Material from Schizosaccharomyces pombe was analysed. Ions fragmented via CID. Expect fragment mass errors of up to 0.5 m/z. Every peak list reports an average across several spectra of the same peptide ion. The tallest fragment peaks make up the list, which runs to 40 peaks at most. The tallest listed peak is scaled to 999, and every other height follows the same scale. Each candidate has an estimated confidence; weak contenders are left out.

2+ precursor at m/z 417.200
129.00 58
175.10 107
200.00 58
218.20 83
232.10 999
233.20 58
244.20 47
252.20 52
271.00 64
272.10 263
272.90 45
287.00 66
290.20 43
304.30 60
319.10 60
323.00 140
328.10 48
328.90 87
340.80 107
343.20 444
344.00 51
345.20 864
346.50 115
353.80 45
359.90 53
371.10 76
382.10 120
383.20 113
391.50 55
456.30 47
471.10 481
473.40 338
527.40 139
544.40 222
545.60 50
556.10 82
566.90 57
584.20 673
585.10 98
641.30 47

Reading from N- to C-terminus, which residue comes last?
R = arginine.

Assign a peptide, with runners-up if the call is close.
EC[Carbamidomethyl]AQLGR (very high, 99%)

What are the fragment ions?
y1 (175.10); y2 (232.10); b2-H2O (272.10); b2 (290.20); y3-NH3 (328.10); y3 (345.20); y4-NH3 (456.30); b4-H2O (471.10); y4 (473.40); y5 (544.40); y5+i (545.60); b5-H2O (584.20); b5-H2O+i (585.10); b6-H2O (641.30)

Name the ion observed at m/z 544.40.
The signal at m/z 544.40 corresponds to y5, namely the last 5 residues (AQLGR), charge 1+.

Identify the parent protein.
Probable pyridoxal 5'-phosphate synthase subunit PDX1 (snz1, O14027), residues 200 to 206.

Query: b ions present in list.
b2.

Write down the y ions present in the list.
y1, y2, y3, y4 and y5.